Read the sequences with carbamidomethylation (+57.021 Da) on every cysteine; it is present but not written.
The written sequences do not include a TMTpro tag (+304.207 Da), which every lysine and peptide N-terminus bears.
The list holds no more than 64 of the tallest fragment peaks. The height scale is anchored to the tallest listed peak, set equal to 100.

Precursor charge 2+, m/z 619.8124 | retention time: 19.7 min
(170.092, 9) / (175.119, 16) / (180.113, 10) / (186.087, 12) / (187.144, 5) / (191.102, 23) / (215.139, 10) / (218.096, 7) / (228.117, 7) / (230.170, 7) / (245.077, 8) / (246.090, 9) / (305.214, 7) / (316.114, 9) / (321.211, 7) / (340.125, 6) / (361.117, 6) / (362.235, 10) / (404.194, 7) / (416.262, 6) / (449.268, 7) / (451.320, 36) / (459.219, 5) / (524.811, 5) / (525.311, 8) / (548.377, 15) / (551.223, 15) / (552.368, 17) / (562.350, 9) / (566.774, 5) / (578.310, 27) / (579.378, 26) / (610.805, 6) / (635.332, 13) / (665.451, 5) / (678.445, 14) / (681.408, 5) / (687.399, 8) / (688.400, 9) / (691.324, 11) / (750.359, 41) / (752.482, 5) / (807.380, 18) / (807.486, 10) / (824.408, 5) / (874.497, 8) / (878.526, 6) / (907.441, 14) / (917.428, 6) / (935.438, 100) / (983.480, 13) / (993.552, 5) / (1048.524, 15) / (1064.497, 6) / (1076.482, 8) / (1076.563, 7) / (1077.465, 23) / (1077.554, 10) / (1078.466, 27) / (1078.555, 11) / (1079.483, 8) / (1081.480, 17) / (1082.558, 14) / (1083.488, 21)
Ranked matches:
1) GSEGDGQITA [0.99]
Modifications: only the fixed ones | Precursor mass error: -0.7 ppm | Matched intensity: 35% | Backbone bonds with an ion: 8 of 9 | From protein: Protein RUFY3 (Rufy3, Q9D394) | Protein positions: 250-259 | Specificity: one end was not made by the enzyme | Order not shown by the fragments: T9-A10
Marked peaks:
m/z 191.10: y2
m/z 305.21: tag ion
m/z 362.24: b1
m/z 449.27: b2
m/z 578.31: b3
m/z 610.81: prec-H2O^2+
m/z 635.33: b4
m/z 750.36: b5
m/z 807.38: b6
m/z 907.44: a7
m/z 917.43: b7-H2O
m/z 935.44: b7
m/z 1048.52: b8

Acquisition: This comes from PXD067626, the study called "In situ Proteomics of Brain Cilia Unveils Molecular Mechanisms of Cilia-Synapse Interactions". The sample analysed here came from Mus musculus. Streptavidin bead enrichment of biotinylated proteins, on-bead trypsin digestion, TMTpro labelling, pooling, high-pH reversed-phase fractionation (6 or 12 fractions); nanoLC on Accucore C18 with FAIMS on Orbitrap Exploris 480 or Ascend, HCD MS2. The sample: extract: streptavidin-enriched biotinylated proteins; fraction: fraction 1. Digestion enzyme: trypsin. Fragmentation method: HCD.